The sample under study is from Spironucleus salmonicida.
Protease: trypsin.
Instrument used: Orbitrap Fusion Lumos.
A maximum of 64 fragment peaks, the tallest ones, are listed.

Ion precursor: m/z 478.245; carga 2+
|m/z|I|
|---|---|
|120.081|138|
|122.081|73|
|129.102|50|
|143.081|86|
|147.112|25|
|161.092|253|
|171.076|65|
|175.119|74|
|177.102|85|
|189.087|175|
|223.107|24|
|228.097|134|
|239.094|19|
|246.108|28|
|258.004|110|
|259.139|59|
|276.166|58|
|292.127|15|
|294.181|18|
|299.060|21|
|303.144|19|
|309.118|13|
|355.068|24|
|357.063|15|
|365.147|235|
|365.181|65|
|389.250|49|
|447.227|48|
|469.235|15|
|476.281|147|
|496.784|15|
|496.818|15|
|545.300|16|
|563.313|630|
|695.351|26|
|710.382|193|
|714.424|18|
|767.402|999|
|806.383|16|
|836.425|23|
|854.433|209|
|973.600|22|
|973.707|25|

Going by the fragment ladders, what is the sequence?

Precursor record: m/z 478.245 | charge 2+ | neutral mass 954.475 Da.

y-ion series, C-terminus onward, starting at 19.018 (water plus a proton):
y1 175.119: +156.101 = R
y2 276.166: +101.047 = T
y3 389.250: +113.084 = L/I
y4 476.281: +87.031 = S
y5 563.313: +87.032 = S
y6 710.382: +147.069 = F
y7 767.402: +57.020 = G
y8 854.433: +87.031 = S
From the final y ion to the whole peptide (MH+): 101.05 = T

b series | from N-terminus | start H+ (1.007):
b2 189.087: +188.080 = a gap, perhaps G + M, or S + T
b3 246.108: +57.021 = G

The spectrum matches TSGFSSITR, whose calculated mass is 954.477 Da. The masses do not tell L from I, so that choice is not read from the ladders.

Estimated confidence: 99%
Peak identities:
imm. F	120.081
a2	161.092
b2-18	171.076
y1	175.119
b2	189.087
b3-18	228.097
b3	246.108
y2-17	259.139
y2	276.166
internal SGF	292.127
y3	389.250
precursor-18(2+)	469.235
y4	476.281
y5-18	545.300
y5	563.313
y6	710.382
y7	767.402
y8-18	836.425
y8	854.433